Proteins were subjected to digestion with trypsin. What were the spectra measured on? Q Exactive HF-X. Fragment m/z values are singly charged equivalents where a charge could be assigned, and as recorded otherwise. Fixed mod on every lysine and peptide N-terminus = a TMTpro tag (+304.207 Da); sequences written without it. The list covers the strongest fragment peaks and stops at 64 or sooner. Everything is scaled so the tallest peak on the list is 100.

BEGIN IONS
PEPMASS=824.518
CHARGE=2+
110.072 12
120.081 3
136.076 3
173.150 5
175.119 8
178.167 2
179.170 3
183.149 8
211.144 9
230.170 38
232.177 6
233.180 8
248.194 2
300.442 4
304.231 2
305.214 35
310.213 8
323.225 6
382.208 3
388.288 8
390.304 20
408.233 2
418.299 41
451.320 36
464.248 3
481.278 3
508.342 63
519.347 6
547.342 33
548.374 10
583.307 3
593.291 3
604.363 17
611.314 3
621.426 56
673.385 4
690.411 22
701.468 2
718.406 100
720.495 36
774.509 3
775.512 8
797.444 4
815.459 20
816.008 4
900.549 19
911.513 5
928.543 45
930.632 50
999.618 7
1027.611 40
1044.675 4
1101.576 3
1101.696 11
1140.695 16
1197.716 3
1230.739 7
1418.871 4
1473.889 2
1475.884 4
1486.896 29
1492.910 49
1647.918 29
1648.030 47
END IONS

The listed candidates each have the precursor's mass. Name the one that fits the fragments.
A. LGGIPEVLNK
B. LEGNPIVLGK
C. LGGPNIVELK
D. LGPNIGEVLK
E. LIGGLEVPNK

Option B, LEGNPIVLGK. Series b and y, matched ions: 4 for A, 17 for B, 4 for C, 4 for D and 4 for E.

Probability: 99%
Peak assignments:
183.149	int. PI-CO
211.144	int. PI
305.214	whole tag
310.213	int. PIV
382.208	int. GNPI
390.304	a1
418.299	b1
451.320	y1
508.342	y2
519.347	a2
547.342	b2
604.363	b3
621.426	y3
690.411	a4
718.406	b4
720.495	y4
797.444	b5-H2O
815.459	b5
816.008	prec-NH3^2
900.549	a6
911.513	b6-NH3
928.543	b6
930.632	y6
999.618	a7
1027.611	b7
1044.675	y7
1101.696	y8
1140.695	b8
1197.716	b9
1230.739	y9
1648.030	prec